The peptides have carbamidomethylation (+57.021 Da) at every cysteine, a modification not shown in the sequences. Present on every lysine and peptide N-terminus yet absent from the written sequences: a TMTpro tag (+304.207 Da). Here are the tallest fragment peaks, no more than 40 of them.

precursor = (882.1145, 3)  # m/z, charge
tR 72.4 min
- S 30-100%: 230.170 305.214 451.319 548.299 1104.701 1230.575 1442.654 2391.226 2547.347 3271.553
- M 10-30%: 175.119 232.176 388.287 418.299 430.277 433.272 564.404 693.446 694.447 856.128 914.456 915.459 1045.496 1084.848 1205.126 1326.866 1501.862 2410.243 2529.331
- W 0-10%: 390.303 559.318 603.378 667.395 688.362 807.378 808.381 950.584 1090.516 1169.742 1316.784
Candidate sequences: {"LGQKS(ph)PDANMPEEEGVVR": "almost certain"}
Formula: C97[13C]14H185N26[15N]4O39PS
Share of listed intensity explained: 39%
From protein: CapZ-interacting protein (Rcsd1, Q3UZA1)
Location: 329-346
Organism: Mus musculus
Observed mass: 2643.322 Da
Peak labels:
175.119  y1
430.277  y4
559.318  y5
688.362  y6
914.456  y8
1045.496  y9
1230.575  y11
1442.654  y13
418.299  b1
603.378  b3
1104.701  b5-H3PO4
1316.784  b7-H3PO4
1501.862  b9-H3PO4
390.303  a1
305.214  tag ion

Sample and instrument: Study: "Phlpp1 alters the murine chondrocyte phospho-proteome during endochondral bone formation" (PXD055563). Taxonomy: Mus musculus. Sample details: material: chondrocytes; extract: phosphopeptide enriched (Fe-NTA); fraction: 11. The protein sample was treated with trypsin for digestion. The mass spectrometer was Orbitrap Fusion Lumos.